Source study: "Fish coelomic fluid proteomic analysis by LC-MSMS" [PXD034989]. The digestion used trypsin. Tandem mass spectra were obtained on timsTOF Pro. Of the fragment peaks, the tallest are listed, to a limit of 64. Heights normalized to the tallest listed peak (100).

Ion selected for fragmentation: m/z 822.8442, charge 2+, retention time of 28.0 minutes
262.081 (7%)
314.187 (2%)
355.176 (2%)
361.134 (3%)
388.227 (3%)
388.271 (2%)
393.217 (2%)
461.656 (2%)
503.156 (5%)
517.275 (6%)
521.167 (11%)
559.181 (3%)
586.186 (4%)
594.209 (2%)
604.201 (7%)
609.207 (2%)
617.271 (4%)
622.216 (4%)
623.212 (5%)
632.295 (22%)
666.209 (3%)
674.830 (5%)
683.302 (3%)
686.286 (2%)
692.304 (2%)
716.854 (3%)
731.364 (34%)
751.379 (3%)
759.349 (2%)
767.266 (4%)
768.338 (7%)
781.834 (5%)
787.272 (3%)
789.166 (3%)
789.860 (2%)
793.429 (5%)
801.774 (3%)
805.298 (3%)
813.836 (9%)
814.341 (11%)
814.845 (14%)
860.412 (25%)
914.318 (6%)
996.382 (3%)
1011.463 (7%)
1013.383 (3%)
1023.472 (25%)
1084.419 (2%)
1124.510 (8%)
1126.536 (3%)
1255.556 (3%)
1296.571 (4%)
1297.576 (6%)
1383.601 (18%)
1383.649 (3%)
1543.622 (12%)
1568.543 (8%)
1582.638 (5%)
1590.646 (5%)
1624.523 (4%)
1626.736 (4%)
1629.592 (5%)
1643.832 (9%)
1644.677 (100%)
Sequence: TC[Carbamidomethyl]SGDTYEVDEGGVR, probability 99%
Modified residues: carbamidomethylation on C2 | Formula: C65H101N19O29S | Theoretical neutral mass: 1643.6733 Da | Share of listed intensity explained: 72% | Cleavages seen: 10 of 14 | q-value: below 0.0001
Peak annotations:
b2	262.08
y3-NH3	314.19
int. SGDT	361.13
y4	388.23
b5-H2O	503.16
y5	517.28
b5	521.17
b6-H2O	604.20
b6	622.22
y6	632.30
y13-H2O^2	683.30
y13^2	692.30
y7	731.36
b7-H2O	767.27
p-H2O^2	813.84
p-NH3^2	814.34
p-NH3^2+i	814.85
y8	860.41
b8	914.32
b9	1013.38
y9	1023.47
y10	1124.51
y12	1296.57
y12+i	1297.58
y13	1383.60
y14	1543.62
p	1644.68